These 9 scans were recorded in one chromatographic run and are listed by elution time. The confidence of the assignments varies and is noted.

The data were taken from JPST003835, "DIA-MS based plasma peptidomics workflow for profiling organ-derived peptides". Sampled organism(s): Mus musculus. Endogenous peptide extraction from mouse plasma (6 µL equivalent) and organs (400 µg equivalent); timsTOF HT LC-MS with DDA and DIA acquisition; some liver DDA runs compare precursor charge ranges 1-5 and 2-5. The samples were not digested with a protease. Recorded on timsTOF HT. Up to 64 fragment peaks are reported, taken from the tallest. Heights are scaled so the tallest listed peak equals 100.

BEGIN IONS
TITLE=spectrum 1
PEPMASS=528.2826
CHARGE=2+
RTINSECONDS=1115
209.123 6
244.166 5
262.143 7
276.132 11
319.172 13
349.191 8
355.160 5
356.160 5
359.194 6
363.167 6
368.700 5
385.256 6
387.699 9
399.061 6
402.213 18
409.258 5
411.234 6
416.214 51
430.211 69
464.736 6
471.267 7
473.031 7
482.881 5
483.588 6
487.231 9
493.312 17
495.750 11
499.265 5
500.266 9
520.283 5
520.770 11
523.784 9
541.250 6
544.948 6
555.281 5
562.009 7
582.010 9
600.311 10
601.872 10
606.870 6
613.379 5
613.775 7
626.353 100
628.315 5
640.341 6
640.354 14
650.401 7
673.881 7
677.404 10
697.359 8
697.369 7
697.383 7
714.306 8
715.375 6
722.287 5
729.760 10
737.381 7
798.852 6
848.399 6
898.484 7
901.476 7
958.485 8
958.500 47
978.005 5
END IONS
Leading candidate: PGFQPIGPKD
Conf.: 99%
Other contenders: none in contention
PTMs: none; Stretches of unproven order: F3-Q4, P5-I6, K9-D10
Matched peaks: {"262.143": "y2", "359.194": "y3", "416.214": "y4", "626.353": "y6", "901.476": "y8", "958.500": "y9", "430.211": "b4", "640.341": "b6", "697.369": "b7", "737.381": "y7-NH3", "368.700": "y7-H2O^2+", "402.213": "a4", "493.312": "internal-PIGPK"}

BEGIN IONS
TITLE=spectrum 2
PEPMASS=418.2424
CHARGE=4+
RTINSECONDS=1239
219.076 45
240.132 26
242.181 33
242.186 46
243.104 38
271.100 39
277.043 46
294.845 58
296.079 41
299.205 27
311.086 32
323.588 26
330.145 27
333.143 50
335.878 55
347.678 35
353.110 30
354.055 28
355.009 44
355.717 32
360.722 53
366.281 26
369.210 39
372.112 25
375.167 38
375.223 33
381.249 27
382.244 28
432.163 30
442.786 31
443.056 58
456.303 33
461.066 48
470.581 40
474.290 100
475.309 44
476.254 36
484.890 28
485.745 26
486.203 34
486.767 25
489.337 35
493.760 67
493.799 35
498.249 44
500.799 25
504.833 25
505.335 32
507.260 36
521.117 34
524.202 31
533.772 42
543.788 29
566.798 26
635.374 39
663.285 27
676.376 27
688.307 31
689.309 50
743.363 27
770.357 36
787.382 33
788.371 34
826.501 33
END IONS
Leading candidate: KDMANQVKAPLVLKD
Conf.: 90%
Other contenders: none in contention
PTMs: none; Stretches of unproven order: K1-M3, A4-Q6, K8-A9, P10-L11, L13-D15
Matched peaks: {"375.223": "y3", "474.290": "y4", "375.167": "b3", "688.307": "b6", "787.382": "b7", "493.760": "b9^2+", "770.357": "b7-NH3", "533.772": "b10-NH3^2+"}

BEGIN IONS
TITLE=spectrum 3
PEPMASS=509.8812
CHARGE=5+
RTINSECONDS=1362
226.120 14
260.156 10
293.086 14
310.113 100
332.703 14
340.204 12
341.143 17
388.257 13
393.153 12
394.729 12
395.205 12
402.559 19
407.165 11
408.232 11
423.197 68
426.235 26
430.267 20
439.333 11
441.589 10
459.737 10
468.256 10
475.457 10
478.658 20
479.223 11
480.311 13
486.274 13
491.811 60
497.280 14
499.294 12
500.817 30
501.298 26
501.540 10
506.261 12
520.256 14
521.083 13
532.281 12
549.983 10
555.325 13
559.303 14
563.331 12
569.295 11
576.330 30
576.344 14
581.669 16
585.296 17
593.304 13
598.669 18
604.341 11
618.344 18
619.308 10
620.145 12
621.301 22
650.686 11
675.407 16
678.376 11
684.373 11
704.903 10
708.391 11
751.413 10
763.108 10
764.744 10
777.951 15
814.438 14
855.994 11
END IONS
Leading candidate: GDHIPTPQDLPQRKSSLVTSKLAG
Conf.: 90%
Other contenders: none in contention
PTMs: none; Stretches of unproven order: G1-H3, P7-L17, T19-S20, L22-G24
Matched peaks: {"260.156": "y3", "388.257": "y4", "576.330": "y6", "675.407": "y7", "708.391": "y20^3+", "310.113": "b3", "423.197": "b4", "520.256": "b5", "621.301": "b6", "559.303": "y6-NH3", "395.205": "a4", "593.304": "a6", "341.143": "internal-PQD", "430.267": "internal-TSKL", "684.373": "internal-PQRKSS"}

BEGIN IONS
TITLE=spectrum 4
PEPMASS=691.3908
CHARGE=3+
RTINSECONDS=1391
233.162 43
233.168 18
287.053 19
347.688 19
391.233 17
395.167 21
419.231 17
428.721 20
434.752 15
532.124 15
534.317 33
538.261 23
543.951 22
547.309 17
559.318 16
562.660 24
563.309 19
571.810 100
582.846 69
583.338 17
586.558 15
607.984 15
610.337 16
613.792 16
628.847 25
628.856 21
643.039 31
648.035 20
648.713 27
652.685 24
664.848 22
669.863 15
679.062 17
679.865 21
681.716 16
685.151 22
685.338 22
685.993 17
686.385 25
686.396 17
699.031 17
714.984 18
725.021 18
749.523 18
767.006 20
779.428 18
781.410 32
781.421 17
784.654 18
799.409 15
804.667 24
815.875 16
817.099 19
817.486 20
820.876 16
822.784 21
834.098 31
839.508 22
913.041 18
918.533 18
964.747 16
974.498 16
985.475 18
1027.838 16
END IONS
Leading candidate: (ac)-SHQGKKSIPHITSDRLLI
Conf.: 90%
Other contenders: none in contention
PTMs: acetylation on the N-terminus; Stretches of unproven order: S1-Q3, G4-I8, T12-I18
Matched peaks: {"817.486": "y7", "534.317": "y9^2+", "582.846": "y10^2+", "839.508": "y15^2+", "395.167": "b3", "571.810": "b10^2+", "669.863": "b12-H2O^2+"}

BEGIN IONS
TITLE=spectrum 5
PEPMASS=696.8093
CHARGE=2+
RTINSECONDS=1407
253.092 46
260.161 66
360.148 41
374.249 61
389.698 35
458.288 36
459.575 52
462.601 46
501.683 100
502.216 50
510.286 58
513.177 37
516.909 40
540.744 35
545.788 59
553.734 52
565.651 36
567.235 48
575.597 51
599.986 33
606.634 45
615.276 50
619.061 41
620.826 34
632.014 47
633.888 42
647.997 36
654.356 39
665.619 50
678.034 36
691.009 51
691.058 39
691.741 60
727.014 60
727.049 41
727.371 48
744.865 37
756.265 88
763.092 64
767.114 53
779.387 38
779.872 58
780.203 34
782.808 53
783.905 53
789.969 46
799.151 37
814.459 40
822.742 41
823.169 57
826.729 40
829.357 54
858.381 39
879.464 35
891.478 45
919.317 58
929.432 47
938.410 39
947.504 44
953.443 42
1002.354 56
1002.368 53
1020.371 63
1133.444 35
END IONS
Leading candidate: MEDHAGDYTLLQ
Conf.: 90%
Other contenders: none in contention
PTMs: none; Stretches of unproven order: M1-H4, A5-D7, L11-Q12
Matched peaks: {"260.161": "y2", "513.177": "b4", "756.265": "b7", "919.317": "b8", "1020.371": "b9", "1133.444": "b10", "567.235": "b10^2+", "1002.368": "b9-H2O", "501.683": "b9-H2O^2+"}

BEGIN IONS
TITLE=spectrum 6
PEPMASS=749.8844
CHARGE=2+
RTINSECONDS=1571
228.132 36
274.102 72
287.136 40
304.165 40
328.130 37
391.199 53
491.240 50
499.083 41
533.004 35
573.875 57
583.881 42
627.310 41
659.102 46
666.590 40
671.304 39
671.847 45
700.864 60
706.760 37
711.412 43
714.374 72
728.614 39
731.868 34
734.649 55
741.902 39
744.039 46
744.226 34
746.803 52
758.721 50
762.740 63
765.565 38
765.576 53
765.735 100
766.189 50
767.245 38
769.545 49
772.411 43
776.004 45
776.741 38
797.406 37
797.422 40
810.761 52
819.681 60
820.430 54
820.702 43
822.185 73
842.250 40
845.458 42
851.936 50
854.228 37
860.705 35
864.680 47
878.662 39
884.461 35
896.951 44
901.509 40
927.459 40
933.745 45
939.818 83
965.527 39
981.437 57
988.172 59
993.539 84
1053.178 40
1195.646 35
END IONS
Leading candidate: AVGDTKPQPVDSWV
Conf.: 90%
Other contenders: none in contention
PTMs: none; Stretches of unproven order: V2-G3, D4-K6, P7-Q8, P9-V10, W13-V14
Matched peaks: {"304.165": "y2", "391.199": "y3", "927.459": "y8", "714.374": "y13^2+", "228.132": "b3", "797.422": "b8", "993.539": "b10", "627.310": "y11-H2O^2+"}

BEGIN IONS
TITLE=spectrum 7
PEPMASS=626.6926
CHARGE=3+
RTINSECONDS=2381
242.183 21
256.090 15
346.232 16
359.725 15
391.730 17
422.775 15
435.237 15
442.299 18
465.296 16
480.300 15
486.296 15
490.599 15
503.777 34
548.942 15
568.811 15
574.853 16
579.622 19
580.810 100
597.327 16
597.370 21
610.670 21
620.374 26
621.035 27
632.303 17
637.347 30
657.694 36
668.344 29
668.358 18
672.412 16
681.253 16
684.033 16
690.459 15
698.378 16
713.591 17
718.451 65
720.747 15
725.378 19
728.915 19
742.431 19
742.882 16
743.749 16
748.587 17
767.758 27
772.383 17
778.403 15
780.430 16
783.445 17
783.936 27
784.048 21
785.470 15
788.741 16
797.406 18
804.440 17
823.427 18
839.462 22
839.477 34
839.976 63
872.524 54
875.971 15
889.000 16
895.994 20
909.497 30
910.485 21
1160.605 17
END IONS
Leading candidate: TVIKYLPGPLQDMFKK
Conf.: 50%
Other contenders: TVLKYLPGPLQDMFKK - 50%
Matched peaks (top candidate): {"668.344": "y5", "909.497": "y7", "503.777": "y8^2+", "1160.605": "y10", "580.810": "y10^2+", "637.347": "y11^2+", "839.477": "y14^2+", "889.000": "y15^2+", "442.299": "b4", "718.451": "b6", "359.725": "b6^2+", "872.524": "b8", "778.403": "y6-H2O", "690.459": "a6", "839.976": "y14^2+ isotope"}

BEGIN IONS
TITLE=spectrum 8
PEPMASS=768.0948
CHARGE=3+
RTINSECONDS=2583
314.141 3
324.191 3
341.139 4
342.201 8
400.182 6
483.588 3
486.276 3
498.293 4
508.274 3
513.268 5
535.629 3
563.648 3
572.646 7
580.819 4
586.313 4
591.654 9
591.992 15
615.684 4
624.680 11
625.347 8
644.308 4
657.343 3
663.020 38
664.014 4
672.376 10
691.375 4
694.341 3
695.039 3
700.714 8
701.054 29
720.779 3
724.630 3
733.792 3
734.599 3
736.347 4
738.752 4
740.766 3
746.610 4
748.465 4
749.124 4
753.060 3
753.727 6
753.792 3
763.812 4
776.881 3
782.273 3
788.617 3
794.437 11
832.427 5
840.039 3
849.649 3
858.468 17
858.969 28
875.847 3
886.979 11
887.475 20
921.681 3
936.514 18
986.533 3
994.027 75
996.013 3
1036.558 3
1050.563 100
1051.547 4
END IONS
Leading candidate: AKDVKFGADARALMLQGVDLLA
Conf.: 90%
Other contenders: none in contention
PTMs: none; Stretches of unproven order: A1-L13, M14-L15, L21-A22
Matched peaks: {"672.376": "b13^2+", "794.437": "b15^2+", "858.468": "b16^2+", "886.979": "b17^2+", "936.514": "b18^2+", "994.027": "b19^2+", "1050.563": "b20^2+", "342.201": "internal-DLL", "400.182": "internal-QGVD", "486.276": "internal-LMLQ", "858.969": "b16^2+ isotope", "887.475": "b17^2+ isotope"}

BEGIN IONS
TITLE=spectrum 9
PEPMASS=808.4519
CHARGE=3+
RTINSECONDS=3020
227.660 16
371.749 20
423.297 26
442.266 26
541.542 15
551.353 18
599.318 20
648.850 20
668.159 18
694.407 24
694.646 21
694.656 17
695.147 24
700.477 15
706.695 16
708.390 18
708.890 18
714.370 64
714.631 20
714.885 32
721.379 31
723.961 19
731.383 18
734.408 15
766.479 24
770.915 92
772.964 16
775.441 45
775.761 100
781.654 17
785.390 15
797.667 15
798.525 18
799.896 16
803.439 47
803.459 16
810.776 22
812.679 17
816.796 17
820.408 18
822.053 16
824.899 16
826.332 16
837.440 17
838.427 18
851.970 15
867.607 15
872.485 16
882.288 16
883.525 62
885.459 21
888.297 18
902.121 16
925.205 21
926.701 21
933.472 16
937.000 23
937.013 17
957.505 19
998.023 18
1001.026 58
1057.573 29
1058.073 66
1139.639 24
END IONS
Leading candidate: VPLIQEMESRIMIPLKTSPLQ
Conf.: 90%
Other contenders: none in contention
PTMs: none; Stretches of unproven order: V1-L3, M7-I11, P14-Q21
Matched peaks: {"883.525": "y8", "442.266": "y8^2+", "872.485": "y15^2+", "937.000": "y16^2+", "1001.026": "y17^2+", "1057.573": "y18^2+", "423.297": "b4", "551.353": "b5", "648.850": "b11^2+", "714.370": "b12^2+", "770.915": "b13^2+", "1058.073": "y18^2+ isotope"}